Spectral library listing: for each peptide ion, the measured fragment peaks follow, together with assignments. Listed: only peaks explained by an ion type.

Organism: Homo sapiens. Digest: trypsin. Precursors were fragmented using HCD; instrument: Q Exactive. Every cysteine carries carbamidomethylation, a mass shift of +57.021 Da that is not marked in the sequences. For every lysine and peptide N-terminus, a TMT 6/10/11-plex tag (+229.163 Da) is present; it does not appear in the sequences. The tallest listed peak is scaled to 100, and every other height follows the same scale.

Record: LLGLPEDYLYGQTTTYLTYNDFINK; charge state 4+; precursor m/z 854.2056
• 101.071	4 (imm. Q)
• 120.081	17 (imm. F)
• 136.075	100 (imm. Y)
• 186.087	4 (int GQ)
• 199.107	2 (int PE-CO)
• 215.138	2 (int LT)
• 221.091	3 (int YG)
• 227.102	5 (int PE)
• 230.076	3 (int ND)
• 230.169	19 (tag ion)
• 237.123	10 (int TY-CO)
• 249.159	5 (int YL-CO)
• 265.117	7 (int TY)
• 269.123	2 (int GQT-H2O)
• 277.154	3 (int YL)
• 278.113	3 (int YN)
• 287.134	3 (int GQT)
• 315.258	2 (a1)
• 342.129	36 (int PED)
• 343.253	7 (b1)
• 349.149	4 (int YGQ)
• 360.191	3 (int TYL-H2O)
• 376.275	17 (y1)
• 377.144	3 (int NDF)
• 378.201	2 (int TYL)
• 393.139	5 (int YND)
• 450.197	2 (int YGQT)
• 456.337	7 (b2)
• 473.291	5 (y2-NH3)
• 490.318	54 (y2)
• 494.186	2 (int TYND)
• 505.192	3 (int PEDY)
• 513.359	19 (b3)
• 598.447	9 (a4)
• 603.401	26 (y3)
• 626.442	69 (b4)
• 750.469	13 (y4)
• 852.537	5 (b6)
• 865.496	8 (y5)
• 967.564	49 (b7)
• 979.538	9 (y6)
• 1102.634	3 (a8)
• 1130.626	21 (b8)
• 1142.601	6 (y7)
• 1356.734	4 (y9)
• 1406.774	4 (b10)
ID confidence: very strong, 99%

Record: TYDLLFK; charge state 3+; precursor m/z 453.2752
• 120.081	51 (imm. F)
• 136.075	2 (imm. Y)
• 230.169	16 (tag ion)
• 262.175	2 (y2 2+)
• 303.223	1 (a1)
• 331.217	6 (b1)
• 376.275	36 (y1)
• 466.285	2 (a2)
• 494.281	7 (b2)
• 523.344	57 (y2)
• 609.307	100 (b3)
• 636.427	5 (y3)
• 694.396	5 (a4)
• 722.391	23 (b4)
• 835.472	2 (b5)
ID confidence: very strong, 99%

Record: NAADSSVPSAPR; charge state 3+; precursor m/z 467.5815
• 112.086	4 (imm. R-NH3)
• 157.095	4 (int PS-CO)
• 158.091	6 (y1-NH3)
• 167.080	5 (int PS-H2O)
• 175.117	14 (y1)
• 185.091	5 (int PS)
• 187.069	4 (int AD)
• 230.169	19 (tag ion)
• 238.118	6 (int PSA-H2O)
• 255.144	38 (y2-NH3)
• 256.128	5 (int PSA)
• 264.150	22 (y5 2+)
• 272.171	11 (y2)
• 326.181	7 (y3-NH3)
• 343.208	8 (y3)
• 344.212	16 (b1)
• 387.254	5 (a2)
• 415.249	39 (b2)
• 430.239	37 (y4)
• 458.292	2 (a3)
• 486.287	26 (b3)
• 509.282	5 (y5-H2O)
• 510.263	4 (y5-NH3)
• 527.292	100 (y5)
• 601.313	42 (b4)
• 626.360	2 (y6)
• 660.347	3 (a5)
• 670.334	10 (b5-H2O)
• 688.345	20 (b5)
• 747.382	13 (a6)
• 757.366	36 (b6-H2O)
• 775.376	21 (b6)
ID confidence: very strong, 99%

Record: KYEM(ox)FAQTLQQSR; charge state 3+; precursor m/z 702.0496
• 101.071	23 (imm. Q)
• 112.087	8 (imm. R-NH3)
• 120.081	13 (imm. F)
• 136.076	8 (imm. Y)
• 158.092	12 (y1-NH3)
• 175.119	33 (y1)
• 230.169	45 (tag ion)
• 245.124	7 (y2-NH3)
• 262.151	7 (y2)
• 294.217	9 (b1 2+)
• 390.210	10 (y3)
• 440.271	54 (b3 2+)
• 513.789	9 (b4 2+)
• 518.268	13 (y4)
• 587.323	6 (b5 2+)
• 587.427	6 (b1)
• 631.352	16 (y5)
• 680.714	100 (prec-CH4SO 3+)
• 686.868	6 (b7 2+)
• 728.388	6 (b8-H2O 2+)
• 732.400	20 (y6)
• 843.427	7 (y7-NH3)
• 860.458	24 (y7)
• 931.495	18 (y8)
• 962.570	6 (b4-CH4SO)
• 1078.560	16 (y9)
• 1161.600	12 (y10-CH4SO)
• 1180.673	6 (b6-CH4SO)
• 1290.635	6 (y11-CH4SO)
• 1453.707	13 (y12-CH4SO)
ID confidence: very strong, 99%